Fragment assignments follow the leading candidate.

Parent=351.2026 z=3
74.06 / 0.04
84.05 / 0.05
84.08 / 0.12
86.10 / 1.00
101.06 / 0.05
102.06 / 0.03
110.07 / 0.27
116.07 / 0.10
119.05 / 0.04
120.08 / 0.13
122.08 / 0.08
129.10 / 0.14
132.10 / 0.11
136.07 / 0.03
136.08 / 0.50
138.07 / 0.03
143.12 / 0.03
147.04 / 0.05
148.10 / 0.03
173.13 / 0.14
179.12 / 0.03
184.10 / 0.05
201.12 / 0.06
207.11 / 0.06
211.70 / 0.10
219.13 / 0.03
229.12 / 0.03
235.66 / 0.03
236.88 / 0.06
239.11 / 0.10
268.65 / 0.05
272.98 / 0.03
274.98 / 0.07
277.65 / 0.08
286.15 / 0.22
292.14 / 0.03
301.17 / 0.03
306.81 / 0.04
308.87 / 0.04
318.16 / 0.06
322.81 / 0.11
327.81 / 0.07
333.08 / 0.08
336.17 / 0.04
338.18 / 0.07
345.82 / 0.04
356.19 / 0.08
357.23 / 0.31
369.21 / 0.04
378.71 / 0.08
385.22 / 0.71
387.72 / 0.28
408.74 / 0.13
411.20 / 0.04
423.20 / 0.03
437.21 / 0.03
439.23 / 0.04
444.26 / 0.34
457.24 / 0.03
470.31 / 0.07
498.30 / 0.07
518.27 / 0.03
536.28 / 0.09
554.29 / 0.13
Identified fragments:
y_2 +TV 219.13
y_3 +H 356.19
y_4 +T 457.24
y_5 +P 554.29
y_5 2+ 277.65
b_2 +RE 286.15
b_3 +V 385.22
b_4 +I 498.30
y_2-H2O 201.12
y_3-H2O 338.18
y_4-H2O 439.23
y_5-H2O 536.28
y_5-H2O 2+ 268.65
a_3 357.23
a_4 470.31
internal EV 229.12
internal TH 239.11
internal PTH-H2O 318.16
internal PTH 336.17
internal PTHT 437.21
Imm-T 74.06
Imm-E-H2O 84.05
Imm-L/I 86.10
Imm-E 102.06
Imm-H 110.07
Call: REVIPTHTV
Conf.: confident
Modifications: none; Elemental formula: C46H78N14O14; Monoisotopic mass: 1050.5822 Da; Error: +3.6 ppm; Matched intensity: 52%; Protein: Transcriptional adapter 1 (TADA1, Q96BN2); Residues: 288-296; Species: Homo sapiens; Neutral mass: 1050.586 Da

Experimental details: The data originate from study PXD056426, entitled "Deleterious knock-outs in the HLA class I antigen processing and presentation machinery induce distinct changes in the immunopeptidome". The sample is from Homo sapiens. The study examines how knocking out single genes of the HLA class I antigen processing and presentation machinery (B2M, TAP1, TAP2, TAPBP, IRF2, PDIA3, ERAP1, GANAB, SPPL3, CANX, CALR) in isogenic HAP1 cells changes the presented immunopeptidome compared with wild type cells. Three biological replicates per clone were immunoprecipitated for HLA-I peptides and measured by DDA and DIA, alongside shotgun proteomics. Recorded for this sample: strain: HAP1; material: cultured cells; extract: HLA class I immunopeptides (W6/32 immunoprecipitation). The peptides went into the measurement without being digested by a protease. Mass spectrometer: Q Exactive HF. Fragmentation method: HCD.